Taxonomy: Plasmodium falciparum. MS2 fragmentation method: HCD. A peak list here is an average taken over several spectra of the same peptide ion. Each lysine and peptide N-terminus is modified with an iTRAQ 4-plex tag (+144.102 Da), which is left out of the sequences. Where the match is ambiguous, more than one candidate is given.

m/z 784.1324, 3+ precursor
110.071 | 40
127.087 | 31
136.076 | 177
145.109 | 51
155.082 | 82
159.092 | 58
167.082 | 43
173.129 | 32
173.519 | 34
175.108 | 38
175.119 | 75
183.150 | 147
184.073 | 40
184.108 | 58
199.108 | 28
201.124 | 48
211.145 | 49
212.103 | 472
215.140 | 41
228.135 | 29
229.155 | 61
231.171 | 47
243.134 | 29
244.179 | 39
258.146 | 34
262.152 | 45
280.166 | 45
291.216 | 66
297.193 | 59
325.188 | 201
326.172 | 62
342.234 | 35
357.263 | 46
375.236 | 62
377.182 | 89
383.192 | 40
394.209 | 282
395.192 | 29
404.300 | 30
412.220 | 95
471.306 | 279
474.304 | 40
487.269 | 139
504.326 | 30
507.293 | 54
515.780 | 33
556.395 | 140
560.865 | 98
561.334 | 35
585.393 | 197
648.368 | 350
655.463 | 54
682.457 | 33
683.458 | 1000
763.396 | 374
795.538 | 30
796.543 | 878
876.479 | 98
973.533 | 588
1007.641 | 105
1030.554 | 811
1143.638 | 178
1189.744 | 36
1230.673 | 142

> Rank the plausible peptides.
- VLNLVLPNLSLGPIDSSVLSR - very strong, 99%

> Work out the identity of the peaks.
mz,ion
175.119,y1 +R
262.152,y2 +S
375.236,y3 +L
474.304,y4 +V
561.334,y5 +S
648.368,y6 +S
763.396,y7 +D
876.479,y8 +I
973.533,y9 +P
487.269,y9^2
1030.554,y10 +G
515.780,y10^2
1143.638,y11 +L
1230.673,y12 +S
244.179,b1 +V
357.263,b2 +L
471.306,b3 +N
683.458,b5 +LV
796.543,b6 +L
1007.641,b8 +PN
1189.744,b10-H2O
655.463,a5
127.087,internal GP-CO
155.082,internal GP
173.129,internal LS-CO
183.150,internal LP-CO
184.108,internal PN-CO
201.124,internal LS
211.145,internal LP
212.103,internal PN
228.135,internal LN
258.146,internal SLG
325.188,internal LPN
326.172,internal PID
383.192,internal GPID
412.220,internal PNLS
145.109,cleaved tag

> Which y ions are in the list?
y1, y2, y3, y4, y5, y6, y7, y8, y9, y10, y11 and y12.

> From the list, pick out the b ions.
b1, b2, b3, b5, b6 and b8.